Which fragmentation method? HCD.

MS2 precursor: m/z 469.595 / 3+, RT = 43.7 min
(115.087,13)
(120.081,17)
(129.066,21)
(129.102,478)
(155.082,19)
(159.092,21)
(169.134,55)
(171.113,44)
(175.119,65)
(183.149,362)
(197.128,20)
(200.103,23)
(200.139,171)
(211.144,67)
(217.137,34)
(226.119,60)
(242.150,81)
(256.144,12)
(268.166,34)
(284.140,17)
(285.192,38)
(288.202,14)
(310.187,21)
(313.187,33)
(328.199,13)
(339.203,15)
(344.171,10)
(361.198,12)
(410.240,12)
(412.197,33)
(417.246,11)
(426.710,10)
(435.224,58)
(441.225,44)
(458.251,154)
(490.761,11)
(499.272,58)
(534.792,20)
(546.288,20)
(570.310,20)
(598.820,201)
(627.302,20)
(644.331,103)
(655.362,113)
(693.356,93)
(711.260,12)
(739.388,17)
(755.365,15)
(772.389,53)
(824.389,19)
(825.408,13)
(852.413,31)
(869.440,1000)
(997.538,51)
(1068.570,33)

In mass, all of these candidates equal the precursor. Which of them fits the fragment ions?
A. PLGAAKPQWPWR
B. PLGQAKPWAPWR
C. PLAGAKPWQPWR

A, that is, PLGAAKPQWPWR.

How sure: 0.99
Explained peaks:
- 175.119: y1
- 361.198: y2
- 458.251: y3
- 644.331: y4
- 772.389: y5
- 869.440: y6
- 435.224: y6^2
- 997.538: y7
- 499.272: y7^2
- 1068.570: y8
- 534.792: y8^2
- 570.310: y9^2
- 598.820: y10^2
- 655.362: y11^2
- 211.144: b2
- 268.166: b3
- 339.203: b4
- 410.240: b5
- 344.171: y2-17
- 441.225: y3-17
- 627.302: y4-17
- 755.365: y5-17
- 852.413: y6-17
- 426.710: y6-17^2
- 490.761: y7-17^2
- 183.149: a2
- 129.066: int(GA)
- 171.113: int(LG)
- 200.103: int(GAA)
- 200.139: int(AK)
- 226.119: int(PQ)
- 242.150: int(LGA)
- 256.144: int(WP-28)
- 284.140: int(WP)
- 313.187: int(LGAA)
- 328.199: int(GAAK)
- 412.197: int(PQW)
- 159.092: imm. W